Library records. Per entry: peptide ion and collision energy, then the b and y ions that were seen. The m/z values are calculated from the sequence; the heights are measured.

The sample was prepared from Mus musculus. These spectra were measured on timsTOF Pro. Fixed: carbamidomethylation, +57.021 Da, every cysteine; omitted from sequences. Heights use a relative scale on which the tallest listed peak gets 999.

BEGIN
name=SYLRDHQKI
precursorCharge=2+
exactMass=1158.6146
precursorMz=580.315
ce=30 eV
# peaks
    364.187[590] "b3"
    388.255[272] "y3"
    520.288[568] "b4"
    525.314[783] "y4"
    635.315[999] "b5"
    640.341[647] "y5"
    772.374[965] "b6"
    796.442[942] "y6"
    900.432[818] "b7"
    909.526[386] "y7"
    1028.527[624] "b8"
END

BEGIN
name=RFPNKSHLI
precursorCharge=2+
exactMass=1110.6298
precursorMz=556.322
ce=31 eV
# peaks
    304.177[708] "b2"
    382.245[999] "y3"
    469.277[777] "y4"
    515.273[555] "b4"
    597.372[763] "y5"
    643.367[555] "b5"
    730.399[361] "b6"
    808.468[652] "y7"
    867.458[597] "b7"
END

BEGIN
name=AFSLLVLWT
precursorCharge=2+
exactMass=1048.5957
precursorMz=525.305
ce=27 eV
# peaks
    306.145[666] "y2"
    419.229[523] "y3"
    518.297[963] "y4"
    631.381[999] "y5"
    744.465[143] "y6"
    831.497[737] "y7"
    978.566[571] "y8"
END

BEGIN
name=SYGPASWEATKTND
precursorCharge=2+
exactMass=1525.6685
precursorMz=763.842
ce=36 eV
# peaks
    308.124[488] "b3"
    349.135[356] "y3"
    476.214[999] "b5"
    477.230[775] "y4"
    563.246[627] "b6"
    578.278[302] "y5"
    649.315[550] "y6"
    749.325[457] "b7"
    778.358[457] "y7"
    878.368[271] "b8"
    949.405[194] "b9"
    964.437[70] "y8"
    1051.469[395] "y9"
END